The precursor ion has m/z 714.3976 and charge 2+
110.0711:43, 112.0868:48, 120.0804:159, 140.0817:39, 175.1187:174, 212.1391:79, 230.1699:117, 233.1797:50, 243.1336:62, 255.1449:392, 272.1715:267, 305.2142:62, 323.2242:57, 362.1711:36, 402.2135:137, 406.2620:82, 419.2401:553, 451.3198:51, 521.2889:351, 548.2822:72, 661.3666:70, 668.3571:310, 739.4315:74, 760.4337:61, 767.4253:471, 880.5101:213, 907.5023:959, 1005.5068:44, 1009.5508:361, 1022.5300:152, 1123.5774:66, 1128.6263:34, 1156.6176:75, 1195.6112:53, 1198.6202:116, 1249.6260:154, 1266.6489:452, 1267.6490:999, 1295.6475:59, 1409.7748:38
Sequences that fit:
1. (tmtpro)-TDFVLEFPR	99%
PTMs: a TMTpro tag on the N-terminus
Calculated monoisotopic mass: 1426.7781 Da
Mass error: +1.8 ppm
Bond coverage: 8 of 8
Precursor neutral mass: 1426.781 Da
Order not shown by the fragments: none
Explained peaks: immonium R-NH3 = 112.0868, immonium F = 120.0804, y1+ = 175.1187, LE internal = 243.1336, y2-NH3+ = 255.1449, y2+ = 272.1715, tag ion = 305.2142, DFV internal = 362.1711, y3-NH3+ = 402.2135, b1+ = 406.2620, y3+ = 419.2401, b2+ = 521.2889, y4+ = 548.2822, y5+ = 661.3666, b3+ = 668.3571, a4+ = 739.4315, y6+ = 760.4337, b4+ = 767.4253, b5+ = 880.5101, y7+ = 907.5023, y8-NH3+ = 1005.5068, b6+ = 1009.5508, y8+ = 1022.5300, a7+ = 1128.6263, b7+ = 1156.6176

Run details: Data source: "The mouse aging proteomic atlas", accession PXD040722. The biological material was derived from Mus musculus. Recorded for this sample: strain: C57BL/6J; genotype: wild type; mixed in run: ages 6, 15, 24 and 30 months. The sample was digested using trypsin. Instrument used: Orbitrap Fusion Lumos.